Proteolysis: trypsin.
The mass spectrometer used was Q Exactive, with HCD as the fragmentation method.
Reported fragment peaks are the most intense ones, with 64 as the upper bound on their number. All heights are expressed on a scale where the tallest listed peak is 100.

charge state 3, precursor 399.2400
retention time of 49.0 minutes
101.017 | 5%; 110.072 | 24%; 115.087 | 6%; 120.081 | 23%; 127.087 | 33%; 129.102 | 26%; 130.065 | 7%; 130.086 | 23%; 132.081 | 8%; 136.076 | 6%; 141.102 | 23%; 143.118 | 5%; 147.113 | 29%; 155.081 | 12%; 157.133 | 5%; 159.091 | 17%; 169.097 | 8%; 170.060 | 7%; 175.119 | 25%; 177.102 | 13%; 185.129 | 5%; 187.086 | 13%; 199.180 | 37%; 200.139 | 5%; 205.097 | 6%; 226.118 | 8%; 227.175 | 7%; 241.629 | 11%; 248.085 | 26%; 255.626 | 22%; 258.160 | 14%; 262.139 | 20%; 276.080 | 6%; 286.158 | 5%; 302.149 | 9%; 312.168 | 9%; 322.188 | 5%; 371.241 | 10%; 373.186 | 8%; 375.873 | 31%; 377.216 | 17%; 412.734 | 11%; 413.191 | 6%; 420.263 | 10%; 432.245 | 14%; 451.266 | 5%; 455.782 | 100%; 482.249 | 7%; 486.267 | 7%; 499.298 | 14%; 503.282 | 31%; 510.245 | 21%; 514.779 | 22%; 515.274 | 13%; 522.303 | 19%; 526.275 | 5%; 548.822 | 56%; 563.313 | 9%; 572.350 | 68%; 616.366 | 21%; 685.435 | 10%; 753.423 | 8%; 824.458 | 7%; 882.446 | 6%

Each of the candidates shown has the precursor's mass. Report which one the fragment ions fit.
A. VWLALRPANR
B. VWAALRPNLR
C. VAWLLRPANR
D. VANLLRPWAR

Option B.

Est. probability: 0.99
Matched peaks: 455.782 [y8^2+] | 548.822 [y9^2+] | 175.119 [y1] | 159.091 [W immonium] | 499.298 [y4] | 258.160 [a2] | 420.263 [y7^2+] | 286.158 [b2]
Probably co-isolated: APGFAHLAGLDK (3+, m/z 399.55): 147.113 [y1] | 169.097 [b2] | 226.118 [b3] | 262.139 [y2] | 373.186 [b4] | 432.245 [y4] | 503.282 [y5] | 616.366 [y6] | 753.423 [y7] | 824.458 [y8]